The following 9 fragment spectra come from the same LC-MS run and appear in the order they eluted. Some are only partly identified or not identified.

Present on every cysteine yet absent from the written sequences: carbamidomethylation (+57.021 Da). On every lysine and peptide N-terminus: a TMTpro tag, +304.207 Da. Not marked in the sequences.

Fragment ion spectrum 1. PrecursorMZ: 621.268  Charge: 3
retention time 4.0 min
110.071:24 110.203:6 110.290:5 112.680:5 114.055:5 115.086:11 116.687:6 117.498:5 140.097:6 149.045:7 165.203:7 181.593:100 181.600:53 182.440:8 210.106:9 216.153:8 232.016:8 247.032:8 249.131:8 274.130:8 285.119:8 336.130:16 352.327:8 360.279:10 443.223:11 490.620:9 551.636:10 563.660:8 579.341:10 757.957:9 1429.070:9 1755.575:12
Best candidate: unknown
Neutral mass: 1860.782 Da

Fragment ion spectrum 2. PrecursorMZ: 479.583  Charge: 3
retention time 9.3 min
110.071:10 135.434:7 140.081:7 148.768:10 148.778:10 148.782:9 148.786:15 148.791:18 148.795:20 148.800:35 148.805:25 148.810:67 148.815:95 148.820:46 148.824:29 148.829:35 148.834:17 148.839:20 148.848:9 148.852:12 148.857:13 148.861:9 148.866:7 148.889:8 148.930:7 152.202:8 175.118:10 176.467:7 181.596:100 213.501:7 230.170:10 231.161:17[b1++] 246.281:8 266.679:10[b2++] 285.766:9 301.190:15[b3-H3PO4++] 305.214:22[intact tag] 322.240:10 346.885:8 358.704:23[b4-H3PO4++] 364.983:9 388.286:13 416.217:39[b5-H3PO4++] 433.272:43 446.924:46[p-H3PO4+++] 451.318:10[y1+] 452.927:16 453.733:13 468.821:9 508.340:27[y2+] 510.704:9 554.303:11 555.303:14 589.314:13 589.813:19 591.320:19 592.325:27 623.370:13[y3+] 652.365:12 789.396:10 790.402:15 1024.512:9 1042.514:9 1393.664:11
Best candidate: RAS[+79.9663]DDGK
Confidence in the match: good
Next best: none
Chemical formula: C44[13C]14H100N13[15N]4O22P; Source protein: RAF proto-oncogene serine/threonine-protein kinase (Raf1, Q99N57); Neutral mass: 1435.727 Da

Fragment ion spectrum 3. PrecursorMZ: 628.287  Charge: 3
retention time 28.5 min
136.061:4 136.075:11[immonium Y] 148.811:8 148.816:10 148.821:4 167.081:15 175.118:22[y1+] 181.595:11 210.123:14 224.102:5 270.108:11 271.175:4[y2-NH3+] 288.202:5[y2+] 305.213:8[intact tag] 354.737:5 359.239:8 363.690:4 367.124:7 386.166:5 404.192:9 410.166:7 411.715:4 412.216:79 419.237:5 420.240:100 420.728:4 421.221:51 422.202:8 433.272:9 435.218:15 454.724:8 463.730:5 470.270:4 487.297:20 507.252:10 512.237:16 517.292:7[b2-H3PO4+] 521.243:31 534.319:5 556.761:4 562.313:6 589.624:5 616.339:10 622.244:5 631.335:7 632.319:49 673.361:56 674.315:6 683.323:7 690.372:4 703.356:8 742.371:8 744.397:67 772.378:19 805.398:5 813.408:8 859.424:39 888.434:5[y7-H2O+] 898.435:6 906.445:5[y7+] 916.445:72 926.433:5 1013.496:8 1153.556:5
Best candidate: T[+79.9663]EYQAT[+79.9663]HGSRLR
Confidence in the match: speculative
Next best: T[+79.9663]EY[+79.9663]QATHGSRLR [speculative]; T[+79.9663]EYQATHGS[+79.9663]RLR [speculative]; TEY[+79.9663]QAT[+79.9663]HGSRLR [speculative]
Neutral mass: 1881.839 Da

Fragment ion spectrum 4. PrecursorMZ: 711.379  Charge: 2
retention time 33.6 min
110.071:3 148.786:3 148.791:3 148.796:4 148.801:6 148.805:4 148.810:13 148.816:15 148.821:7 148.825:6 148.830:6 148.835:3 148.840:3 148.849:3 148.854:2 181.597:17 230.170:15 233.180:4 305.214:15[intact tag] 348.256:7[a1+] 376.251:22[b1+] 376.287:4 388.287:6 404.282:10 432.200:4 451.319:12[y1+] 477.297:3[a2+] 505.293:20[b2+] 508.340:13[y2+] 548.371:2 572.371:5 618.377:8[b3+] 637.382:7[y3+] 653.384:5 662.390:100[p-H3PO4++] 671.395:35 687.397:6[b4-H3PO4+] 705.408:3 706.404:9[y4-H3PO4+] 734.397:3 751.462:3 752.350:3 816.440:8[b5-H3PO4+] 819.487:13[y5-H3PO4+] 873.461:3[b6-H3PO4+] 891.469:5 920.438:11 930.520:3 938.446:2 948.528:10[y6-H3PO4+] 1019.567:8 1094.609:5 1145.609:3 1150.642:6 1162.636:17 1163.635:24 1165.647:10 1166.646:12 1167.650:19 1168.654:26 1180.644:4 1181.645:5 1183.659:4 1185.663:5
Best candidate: AELS[+79.9663]EGK
Confidence in the match: good
Next best: none
Chemical formula: C46[13C]14H103N10[15N]4O22P; Source protein: Tropomyosin alpha-1 chain (Tpm1, P58771); Neutral mass: 1420.743 Da

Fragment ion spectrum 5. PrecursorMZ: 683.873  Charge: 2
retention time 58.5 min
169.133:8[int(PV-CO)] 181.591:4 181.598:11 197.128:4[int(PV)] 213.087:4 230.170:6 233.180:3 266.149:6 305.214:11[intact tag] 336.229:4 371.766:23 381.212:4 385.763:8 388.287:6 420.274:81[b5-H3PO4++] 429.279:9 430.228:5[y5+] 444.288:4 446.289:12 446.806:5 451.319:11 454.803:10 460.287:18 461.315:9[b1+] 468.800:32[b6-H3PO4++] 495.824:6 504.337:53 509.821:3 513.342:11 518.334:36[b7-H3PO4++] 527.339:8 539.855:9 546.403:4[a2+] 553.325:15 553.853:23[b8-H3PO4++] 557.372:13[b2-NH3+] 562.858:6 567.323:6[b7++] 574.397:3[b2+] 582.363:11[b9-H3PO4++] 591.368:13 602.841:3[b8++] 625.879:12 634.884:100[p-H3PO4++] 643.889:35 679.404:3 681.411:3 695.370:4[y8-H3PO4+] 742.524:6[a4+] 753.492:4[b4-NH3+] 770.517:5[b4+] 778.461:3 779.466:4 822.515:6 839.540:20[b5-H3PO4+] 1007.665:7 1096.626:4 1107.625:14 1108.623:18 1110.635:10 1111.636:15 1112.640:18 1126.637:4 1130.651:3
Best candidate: RLPVS[+79.9663]PVAGS
Confidence in the match: firm
Next best: none
Chemical formula: C51[13C]7H101N14[15N]2O19P; Source protein: U3 small nucleolar RNA-interacting protein 2 (Rrp9, Q91WM3); Neutral mass: 1365.731 Da

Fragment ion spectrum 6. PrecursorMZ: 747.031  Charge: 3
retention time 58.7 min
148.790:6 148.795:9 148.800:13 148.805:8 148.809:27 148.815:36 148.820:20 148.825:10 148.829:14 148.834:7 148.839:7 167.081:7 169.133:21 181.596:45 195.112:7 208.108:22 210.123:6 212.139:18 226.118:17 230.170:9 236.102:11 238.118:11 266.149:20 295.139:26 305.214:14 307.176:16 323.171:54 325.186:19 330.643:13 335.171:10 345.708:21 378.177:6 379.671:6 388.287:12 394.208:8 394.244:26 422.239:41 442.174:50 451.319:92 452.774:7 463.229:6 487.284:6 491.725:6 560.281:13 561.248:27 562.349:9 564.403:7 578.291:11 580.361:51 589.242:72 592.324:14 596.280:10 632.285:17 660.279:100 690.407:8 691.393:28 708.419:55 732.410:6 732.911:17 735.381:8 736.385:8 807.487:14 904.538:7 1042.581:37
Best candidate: none found
Neutral mass: 2238.071 Da

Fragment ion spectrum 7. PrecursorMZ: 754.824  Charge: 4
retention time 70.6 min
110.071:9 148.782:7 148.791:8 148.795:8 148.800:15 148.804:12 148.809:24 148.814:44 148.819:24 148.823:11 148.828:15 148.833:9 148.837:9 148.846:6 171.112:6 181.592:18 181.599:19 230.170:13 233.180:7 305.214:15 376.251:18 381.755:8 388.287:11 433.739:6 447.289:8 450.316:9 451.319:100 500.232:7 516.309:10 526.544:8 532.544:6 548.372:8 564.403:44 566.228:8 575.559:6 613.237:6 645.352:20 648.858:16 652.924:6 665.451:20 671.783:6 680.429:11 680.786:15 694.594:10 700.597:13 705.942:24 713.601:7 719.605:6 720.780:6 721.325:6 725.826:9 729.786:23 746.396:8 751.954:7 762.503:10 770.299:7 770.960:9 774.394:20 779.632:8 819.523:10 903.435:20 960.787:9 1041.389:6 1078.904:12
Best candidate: no reliable match
Neutral mass: 3015.267 Da

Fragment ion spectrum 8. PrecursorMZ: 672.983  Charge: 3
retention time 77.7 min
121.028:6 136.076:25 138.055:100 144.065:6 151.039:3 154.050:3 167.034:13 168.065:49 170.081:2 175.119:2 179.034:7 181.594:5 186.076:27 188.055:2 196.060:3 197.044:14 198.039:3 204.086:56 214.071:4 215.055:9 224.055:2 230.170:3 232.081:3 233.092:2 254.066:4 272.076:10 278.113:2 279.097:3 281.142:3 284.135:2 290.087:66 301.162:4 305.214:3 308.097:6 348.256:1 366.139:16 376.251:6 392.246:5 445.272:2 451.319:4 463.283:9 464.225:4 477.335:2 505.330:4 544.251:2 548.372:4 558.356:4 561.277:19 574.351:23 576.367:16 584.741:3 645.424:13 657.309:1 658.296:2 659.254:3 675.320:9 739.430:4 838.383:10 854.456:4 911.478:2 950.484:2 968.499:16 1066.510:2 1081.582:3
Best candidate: none found
Neutral mass: 2015.927 Da

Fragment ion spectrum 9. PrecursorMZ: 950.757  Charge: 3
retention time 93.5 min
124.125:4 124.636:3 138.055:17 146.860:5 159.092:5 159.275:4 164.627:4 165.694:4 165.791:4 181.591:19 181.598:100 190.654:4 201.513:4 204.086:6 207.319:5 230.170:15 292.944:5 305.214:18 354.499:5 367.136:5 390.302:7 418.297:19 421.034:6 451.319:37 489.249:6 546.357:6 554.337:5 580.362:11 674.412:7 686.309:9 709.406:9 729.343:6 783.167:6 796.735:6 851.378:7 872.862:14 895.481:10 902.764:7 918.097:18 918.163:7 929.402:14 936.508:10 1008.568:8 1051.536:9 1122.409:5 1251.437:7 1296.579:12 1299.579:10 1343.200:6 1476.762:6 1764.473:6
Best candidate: no confident match
Neutral mass: 2849.249 Da

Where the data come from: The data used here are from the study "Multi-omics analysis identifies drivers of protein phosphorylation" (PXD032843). Species of origin: Mus musculus. The sample: strain: Collaborative Cross strains (mixed in multiplex); material: heart; treatment: fasted 6 hours; extract: Fe-NTA phosphopeptide enrichment; multiplexed samples: male and female mice of 58 Collaborative Cross strains plus pooled reference. Digestion protease: trypsin. The peptide ions were fragmented by HCD.